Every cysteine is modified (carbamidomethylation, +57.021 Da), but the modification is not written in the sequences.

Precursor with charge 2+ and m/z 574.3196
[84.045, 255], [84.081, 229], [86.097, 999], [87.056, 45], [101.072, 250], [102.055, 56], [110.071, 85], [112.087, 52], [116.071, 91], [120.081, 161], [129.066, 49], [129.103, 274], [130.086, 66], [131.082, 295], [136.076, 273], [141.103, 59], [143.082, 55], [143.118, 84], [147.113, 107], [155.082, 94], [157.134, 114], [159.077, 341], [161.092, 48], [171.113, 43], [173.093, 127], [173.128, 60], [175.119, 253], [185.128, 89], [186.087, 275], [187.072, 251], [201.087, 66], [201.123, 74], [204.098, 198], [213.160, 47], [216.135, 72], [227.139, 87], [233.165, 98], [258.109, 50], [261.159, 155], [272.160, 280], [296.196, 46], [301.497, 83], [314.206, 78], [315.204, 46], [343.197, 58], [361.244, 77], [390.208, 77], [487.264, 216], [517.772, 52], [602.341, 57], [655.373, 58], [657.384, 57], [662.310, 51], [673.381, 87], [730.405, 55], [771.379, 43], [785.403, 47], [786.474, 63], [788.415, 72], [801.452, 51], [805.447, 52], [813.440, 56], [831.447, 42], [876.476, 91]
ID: SALASKVSSLQG [99%]
Precursor error: +0.2 ppm
Share of listed intensity explained: 49%
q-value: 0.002
Precursor neutral mass: 1146.625 Da
Fragment ions:
[84.045, 255] Imm-Q-NH3, [84.081, 229] Imm-K-NH3, [86.097, 999] Imm-L/I, [87.056, 45] n/a, [101.072, 250] Imm-Q, [102.055, 56] n/a, [110.071, 85] n/a, [112.087, 52] n/a, [116.071, 91] n/a, [120.081, 161] n/a, [129.066, 49] n/a, [129.103, 274] n/a, [130.086, 66] n/a, [131.082, 295] a(2), [136.076, 273] n/a, [141.103, 59] n/a, [143.082, 55] n/a, [143.118, 84] n/a, [147.113, 107] n/a, [155.082, 94] n/a, [157.134, 114] n/a, [159.077, 341] b(2), [161.092, 48] n/a, [171.113, 43] n/a, [173.093, 127] n/a, [173.128, 60] n/a, [175.119, 253] n/a, [185.128, 89] n/a, [186.087, 275] y(2)-H2O, [187.072, 251] y(2)-NH3, [201.087, 66] n/a, [201.123, 74] n/a, [204.098, 198] y(2), [213.160, 47] n/a, [216.135, 72] n/a, [227.139, 87] n/a, [233.165, 98] n/a, [258.109, 50] n/a, [261.159, 155] n/a, [272.160, 280] b(3), [296.196, 46] n/a, [301.497, 83] n/a, [314.206, 78] n/a, [315.204, 46] a(4), [343.197, 58] b(4), [361.244, 77] n/a, [390.208, 77] n/a, [487.264, 216] n/a, [517.772, 52] n/a, [602.341, 57] n/a, [655.373, 58] n/a, [657.384, 57] b(7), [662.310, 51] n/a, [673.381, 87] n/a, [730.405, 55] n/a, [771.379, 43] n/a, [785.403, 47] n/a, [786.474, 63] n/a, [788.415, 72] y(8)-NH3, [801.452, 51] n/a, [805.447, 52] y(8), [813.440, 56] b(9)-H2O, [831.447, 42] b(9), [876.476, 91] y(9)

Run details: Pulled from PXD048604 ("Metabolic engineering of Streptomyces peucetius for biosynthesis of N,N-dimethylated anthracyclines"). Sample origin: Streptomyces peucetius subsp. caesius. Protein digestion was performed with trypsin. The measurements used Q Exactive HF as the mass spectrometer and HCD for fragmentation.